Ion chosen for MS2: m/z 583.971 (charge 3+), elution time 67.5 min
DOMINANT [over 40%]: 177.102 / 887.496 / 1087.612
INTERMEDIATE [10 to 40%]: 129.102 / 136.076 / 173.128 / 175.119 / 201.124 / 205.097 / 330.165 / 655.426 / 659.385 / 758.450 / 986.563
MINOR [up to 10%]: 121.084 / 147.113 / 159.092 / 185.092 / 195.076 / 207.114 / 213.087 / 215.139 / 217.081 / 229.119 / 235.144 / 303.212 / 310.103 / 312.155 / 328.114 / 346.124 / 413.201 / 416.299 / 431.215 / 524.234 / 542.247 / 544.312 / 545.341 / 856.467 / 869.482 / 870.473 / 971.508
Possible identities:
#1 GFETDITVEVNEIKR | 99%
Modifications: none
Calculated mass: 1748.8945 Da
Share of listed intensity explained: 77%
Bond coverage: 10 of 14
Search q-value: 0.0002
Measured neutral mass: 1748.891 Da
Matched peaks:
- 173.128: int(TV-CO)
- 175.119: y1
- 177.102: a2
- 201.124: int(TV)
- 205.097: b2
- 215.139: int(IT)
- 217.081: int(TD)
- 229.119: int(DI)
- 303.212: y2
- 312.155: int(TDI-H2O)
- 328.114: int(ETD-H2O)
- 330.165: int(TDI)
- 346.124: int(ETD)
- 416.299: y3
- 431.215: int(TDIT)
- 544.312: y9(2+)
- 545.341: y4
- 659.385: y5
- 758.450: y6
- 869.482: y7-H2O
- 870.473: y7-NH3
- 887.496: y7
- 986.563: y8
- 1087.612: y9

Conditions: The sample derives from Arabidopsis thaliana. Experimental condition: strain: Col-0; material: roots; treatment: naphthyl acetic acid; dose: 5 µM; time: 3 days after treatment (17 days growth); medium: 0.3x Murashige and Skoog, 1% sucrose, liquid; extract: anti-GFP co-immunoprecipitation of crosslinked microsomes. The enzyme used for digestion was trypsin. The experiment used Q Exactive as its mass spectrometer.